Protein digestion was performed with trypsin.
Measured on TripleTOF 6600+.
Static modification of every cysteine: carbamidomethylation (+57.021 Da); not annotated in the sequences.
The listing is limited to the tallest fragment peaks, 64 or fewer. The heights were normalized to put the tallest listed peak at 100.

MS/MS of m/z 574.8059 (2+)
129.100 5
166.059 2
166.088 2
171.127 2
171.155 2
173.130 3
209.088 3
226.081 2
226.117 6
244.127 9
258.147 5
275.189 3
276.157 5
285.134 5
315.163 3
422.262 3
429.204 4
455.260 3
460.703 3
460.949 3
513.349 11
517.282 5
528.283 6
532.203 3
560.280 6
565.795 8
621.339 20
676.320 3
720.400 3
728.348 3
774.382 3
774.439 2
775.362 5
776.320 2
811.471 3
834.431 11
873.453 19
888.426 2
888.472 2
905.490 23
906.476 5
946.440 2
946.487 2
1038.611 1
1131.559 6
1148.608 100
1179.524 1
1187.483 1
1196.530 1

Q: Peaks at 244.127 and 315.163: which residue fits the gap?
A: The separation is 71.036, consistent with alanine (A) at residue mass 71.037.

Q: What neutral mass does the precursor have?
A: It comes to 1147.597 Da, via (m/z − 1.00728) × 2.

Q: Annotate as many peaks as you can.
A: 621.34 y5, 720.40 y6, 834.43 y7, 905.49 y8, 517.28 y9^2, 244.13 b2, 315.16 b3, 429.20 b4, 528.28 b5, 728.35 b7, 888.47 y8-17, 226.12 b2-18, 565.80 parent-18^2

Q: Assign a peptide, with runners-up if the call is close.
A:
  DKANVAEFVR	99%

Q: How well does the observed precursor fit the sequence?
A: From the calculated m/z, 574.8066, an error of -1.2 ppm follows.

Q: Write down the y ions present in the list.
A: y5, y6, y7, y8 and y9.

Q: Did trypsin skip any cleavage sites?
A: Count: 1. Location: after K2.

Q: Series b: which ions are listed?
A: b2, b3, b4, b5 and b7.